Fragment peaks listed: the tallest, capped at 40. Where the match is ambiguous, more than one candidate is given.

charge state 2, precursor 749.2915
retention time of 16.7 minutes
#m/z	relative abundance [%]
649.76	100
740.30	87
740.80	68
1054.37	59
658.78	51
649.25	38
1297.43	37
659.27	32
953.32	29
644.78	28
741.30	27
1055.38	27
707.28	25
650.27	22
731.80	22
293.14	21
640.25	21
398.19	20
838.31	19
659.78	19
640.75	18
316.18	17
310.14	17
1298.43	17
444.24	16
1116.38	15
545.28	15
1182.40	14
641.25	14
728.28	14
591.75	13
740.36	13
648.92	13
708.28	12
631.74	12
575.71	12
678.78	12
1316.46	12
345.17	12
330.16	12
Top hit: SLDQTDMHGDSEY
Conf.: confident, 99%
Also possible: none
PTMs: none; Precursor mass error: -2.7 ppm; Share of listed intensity explained: 54%; Backbone bonds with an ion: 8 of 12; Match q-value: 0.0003; Protein match: Calreticulin (CALR, P27797); Protein positions: 116-128; Neutral mass: 1496.568 Da; Specificity: one end was not made by the enzyme
Matched peaks: 293.14 (y2-H2O); 316.18 (b3); 345.17 (y6-H2O 2+); 398.19 (y3); 444.24 (b4); 545.28 (b5); 591.75 (y10 2+); 640.25 (y11-H2O 2+); 649.25 (y11 2+); 658.78 (b12 2+); 707.28 (y6); 708.28 (y6 isotope); 740.30 (parent-H2O 2+); 838.31 (y7); 953.32 (y8); 1054.37 (y9); 1055.38 (y9 isotope); 1182.40 (y10); 1297.43 (y11); 1298.43 (y11 isotope); 1316.46 (b12)

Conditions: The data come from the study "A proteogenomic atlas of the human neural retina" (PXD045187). Species sampled: Homo sapiens. Experimental condition: material: neural retina; clinical group: healthy (no visual impairment). Protein cleavage by chymotrypsin. The mass spectrometer was timsTOF Pro 2. Fragments were measured at unit resolution, so match them within 0.5 m/z.